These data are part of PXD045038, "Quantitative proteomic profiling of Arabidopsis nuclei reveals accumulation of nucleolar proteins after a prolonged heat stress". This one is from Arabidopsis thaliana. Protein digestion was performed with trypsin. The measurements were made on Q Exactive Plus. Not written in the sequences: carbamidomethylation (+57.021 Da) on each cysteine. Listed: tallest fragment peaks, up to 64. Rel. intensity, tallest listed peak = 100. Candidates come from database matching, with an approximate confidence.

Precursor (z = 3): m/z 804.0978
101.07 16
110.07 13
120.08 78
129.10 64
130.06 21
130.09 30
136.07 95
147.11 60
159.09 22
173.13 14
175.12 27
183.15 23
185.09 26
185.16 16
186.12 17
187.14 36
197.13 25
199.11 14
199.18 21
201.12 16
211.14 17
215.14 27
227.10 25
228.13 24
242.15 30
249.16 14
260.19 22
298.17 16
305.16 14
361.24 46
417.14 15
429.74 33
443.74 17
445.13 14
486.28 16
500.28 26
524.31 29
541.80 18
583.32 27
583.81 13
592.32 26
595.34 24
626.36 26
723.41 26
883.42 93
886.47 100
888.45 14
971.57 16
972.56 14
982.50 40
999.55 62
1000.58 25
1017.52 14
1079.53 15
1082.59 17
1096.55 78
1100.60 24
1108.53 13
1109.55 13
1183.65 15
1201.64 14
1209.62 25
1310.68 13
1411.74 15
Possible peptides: {"LQLRDPYITTLNVCQAYTLK": "firm, 99%"}
Precursor error: -0.4 ppm; Matched intensity: 66%; Observed mass: 2409.272 Da; Order not shown by the fragments: L1-Q2, L3-D5, C14-Q15
Fragment annotation: [(101.07, "Imm-Q"), (129.10, "y1-H2O"), (130.09, "y1-NH3"), (136.07, "Imm-Y"), (147.11, "y1"), (187.14, "int(IT-CO)"), (197.13, "int(IT-H2O)"), (215.14, "int(IT)"), (228.13, "int(LN)"), (242.15, "b2"), (260.19, "y2"), (298.17, "y5^2+"), (361.24, "y3"), (443.74, "b7^2+"), (500.28, "b8^2+"), (524.31, "y4"), (541.80, "b9-H2O^2+"), (592.32, "b10-H2O^2+"), (595.34, "y5"), (626.36, "b5"), (723.41, "b6"), (883.42, "y7"), (886.47, "b7"), (982.50, "y8"), (999.55, "b8"), (1079.53, "y9-NH3"), (1082.59, "b9-H2O"), (1096.55, "y9"), (1100.60, "b9"), (1183.65, "b10-H2O"), (1201.64, "b10"), (1209.62, "y10"), (1310.68, "y11"), (1411.74, "y12")]